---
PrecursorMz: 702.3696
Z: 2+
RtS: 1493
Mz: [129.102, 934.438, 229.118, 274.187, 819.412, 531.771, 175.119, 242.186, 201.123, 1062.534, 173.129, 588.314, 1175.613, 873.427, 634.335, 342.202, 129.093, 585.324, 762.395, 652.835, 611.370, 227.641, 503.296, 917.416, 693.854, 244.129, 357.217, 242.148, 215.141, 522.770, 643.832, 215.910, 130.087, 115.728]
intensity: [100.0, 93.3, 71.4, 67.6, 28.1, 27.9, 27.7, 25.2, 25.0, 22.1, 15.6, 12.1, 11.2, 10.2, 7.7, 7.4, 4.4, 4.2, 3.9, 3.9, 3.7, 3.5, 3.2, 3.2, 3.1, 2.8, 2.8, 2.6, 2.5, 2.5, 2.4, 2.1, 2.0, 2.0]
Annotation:
mz,ion
175.119,y(1)+
201.123,a(2)+
229.118,b(2)+
242.186,internal IK
244.129,internal KD
342.202,b(3)+
503.296,y(4)+
522.770,y(9)-H2O++
531.771,y(9)++
585.324,b(5)+
588.314,y(10)++
634.335,y(5)+
643.832,y(11)-H2O++
652.835,y(11)++
693.854,precursor-NH3++
762.395,y(6)+
819.412,y(7)+
917.416,y(8)-NH3+
934.438,y(8)+
1062.534,y(9)+
1175.613,y(10)+
Top hit: VEIKDGQMTVQR
Estimated probability: 99%
Other contenders: n/a
Modified residues: none | Bonds covered: 9 of 11 | Protein match: Large ribosomal subunit protein uL6 (rplF, Q1D760) | Protein positions: 43-54 | Measured neutral mass: 1402.725 Da

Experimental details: Sample from Myxococcus xanthus DK 1622. Conditions of this sample: strain: DK1622 derivative. Proteins were digested with trypsin. Mass spectrometer used: Q Exactive.